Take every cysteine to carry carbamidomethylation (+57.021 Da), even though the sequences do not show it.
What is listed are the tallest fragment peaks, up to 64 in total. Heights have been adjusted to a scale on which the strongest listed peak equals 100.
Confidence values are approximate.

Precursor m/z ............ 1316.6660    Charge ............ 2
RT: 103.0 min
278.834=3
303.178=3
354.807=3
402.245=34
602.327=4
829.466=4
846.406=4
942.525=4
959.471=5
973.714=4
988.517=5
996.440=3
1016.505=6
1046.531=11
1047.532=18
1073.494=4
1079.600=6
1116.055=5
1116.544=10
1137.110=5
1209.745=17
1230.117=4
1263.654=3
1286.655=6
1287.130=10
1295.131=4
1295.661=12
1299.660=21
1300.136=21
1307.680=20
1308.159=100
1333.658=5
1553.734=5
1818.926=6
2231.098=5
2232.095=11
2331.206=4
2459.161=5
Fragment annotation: {"y_3": 303.178, "y_4": 402.245, "y_6": 602.327, "y_8": 829.466, "y_9": 942.525, "b_16(2+)": 959.471, "b_9": 1073.494, "y_10": 1079.600, "b_19(2+)": 1116.055, "y_20(2+)": 1137.110, "y_12": 1299.660, "prec-H2O(2+)": 1307.680, "prec-NH3(2+)": 1308.159, "b_11": 1333.658, "b_13": 1553.734, "y_16": 1818.926, "b_19": 2231.098, "b_19 M+1": 2232.095}
Proposed peptide: NMNANLRMQFLGYHLNIAEVGAR
Posterior probability: 0.99
Other contenders: none close
PTMs: none | Calculated monoisotopic mass: 2631.3162 Da | Precursor error: +0.5 ppm | Matched intensity: 62% | Backbone bonds with an ion: 11 of 22 | From protein: Vitellogenin (NEMVEDRAFT_v1g205229, A7S177) | Position in protein: 745-767 | Protein's organism: Nematostella vectensis

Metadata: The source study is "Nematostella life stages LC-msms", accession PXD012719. The analysed material came from Nematostella vectensis. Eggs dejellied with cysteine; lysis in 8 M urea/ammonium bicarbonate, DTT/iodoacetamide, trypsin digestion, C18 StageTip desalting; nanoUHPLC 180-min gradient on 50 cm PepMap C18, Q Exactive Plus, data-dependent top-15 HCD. Cleaved with trypsin. For these spectra the fragmentation method was HCD.